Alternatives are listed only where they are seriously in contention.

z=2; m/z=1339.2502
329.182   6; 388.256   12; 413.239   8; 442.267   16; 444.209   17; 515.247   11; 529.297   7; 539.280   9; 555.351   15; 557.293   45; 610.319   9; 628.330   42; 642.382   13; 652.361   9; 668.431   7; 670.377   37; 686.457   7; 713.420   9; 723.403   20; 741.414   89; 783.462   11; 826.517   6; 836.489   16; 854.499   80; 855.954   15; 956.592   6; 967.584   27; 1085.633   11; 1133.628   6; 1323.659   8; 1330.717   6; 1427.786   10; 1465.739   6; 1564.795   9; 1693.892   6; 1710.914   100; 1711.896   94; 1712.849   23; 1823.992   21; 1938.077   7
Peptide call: ILADSGIAIIPADNLDEAAQKAVAAVK
Certainty: very likely
Modifications: none; Elemental formula: C118H201N31O39; Explained intensity: 65%; Source protein: Succinate--CoA ligase [ADP-forming] subunit beta (sucC, B2UMH5); Organism: Akkermansia muciniphila; Stretches of unproven order: I1-D4, S5-G6, P11-D13, N14-D16, A18-Q20, K21-V23, A24-K27
Annotated peaks: 388.256 y4 | 686.457 y7 | 956.592 y10 | 1085.633 y11 | 1427.786 y14 | 1710.914 y17 | 855.954 y17(2+) | 1823.992 y18 | 413.239 b4 | 557.293 b6 | 670.377 b7 | 741.414 b8 | 854.499 b9 | 967.584 b10 | 539.280 b6-18 | 652.361 b7-18 | 723.403 b8-18 | 836.489 b9-18 | 529.297 a6 | 642.382 a7 | 713.420 a8 | 329.182 internal-SGIA

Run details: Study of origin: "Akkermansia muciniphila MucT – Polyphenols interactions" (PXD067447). Material from Akkermansia muciniphila ATCC BAA-835 was analysed. Experimental condition: strain: MucT (ATCC BAA-835); material: cells; medium: basal medium; treatment: vehicle control; time: 21 h. Cleaved with trypsin. Fragmentation: HCD; instrument: Orbitrap Exploris 480.